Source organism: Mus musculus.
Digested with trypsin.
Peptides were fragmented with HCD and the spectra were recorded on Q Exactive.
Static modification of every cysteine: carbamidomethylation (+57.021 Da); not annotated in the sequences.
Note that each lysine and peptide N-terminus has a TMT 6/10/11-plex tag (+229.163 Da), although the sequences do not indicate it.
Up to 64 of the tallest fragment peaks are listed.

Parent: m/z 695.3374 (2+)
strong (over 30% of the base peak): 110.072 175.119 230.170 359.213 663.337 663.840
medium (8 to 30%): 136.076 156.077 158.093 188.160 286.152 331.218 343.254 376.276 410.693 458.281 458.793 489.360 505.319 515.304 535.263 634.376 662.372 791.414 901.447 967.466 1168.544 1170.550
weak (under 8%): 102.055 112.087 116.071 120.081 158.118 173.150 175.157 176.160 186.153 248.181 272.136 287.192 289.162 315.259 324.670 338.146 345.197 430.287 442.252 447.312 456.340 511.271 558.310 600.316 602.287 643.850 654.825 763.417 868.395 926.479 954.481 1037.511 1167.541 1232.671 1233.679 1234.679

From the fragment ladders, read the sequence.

Taking the precursor at m/z 695.3374 with its charge of 2+, we get a neutral mass of 1388.660 Da.

b ions, from the N-terminus, starting at a proton (1.007):
b1 359.213: +358.206 = E with the terminal +229.16
b2 458.281: +99.068 = V
b3 515.304: +57.023 = G
b4 662.372: +147.068 = F
b5 791.414: +129.042 = E
b6 954.481: +163.067 = Y
MH+ - H2O - last b ion: 417.18 = residues not identified by this step

So far the sequence reads EVGFEY[gap 417.18], with masses in place of the unread parts.

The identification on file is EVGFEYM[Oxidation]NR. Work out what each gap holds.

The gap of 417.18 is M[Oxidation]NR, calculated 417.179.
The peptide's calculated mass is 1388.660 Da.

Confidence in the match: 0.99
Fragment matches:
102.055	E immonium
112.087	R-NH3 immonium
120.081	F immonium
136.076	Y immonium
158.093	y1-NH3
175.119	y1
230.170	cleaved tag
272.136	y2-NH3
289.162	y2
331.218	a1
359.213	b1
430.287	a2
458.281	b2
515.304	b3
535.263	y4-CH4SO
634.376	a4
662.372	b4
663.337	precursor-CH4SO²⁺
663.840	precursor-CH4SO²⁺ 13C
763.417	a5
791.414	b5
868.395	y7-CH4SO
926.479	a6
954.481	b6
967.466	y8-CH4SO
1037.511	b7-CH4SO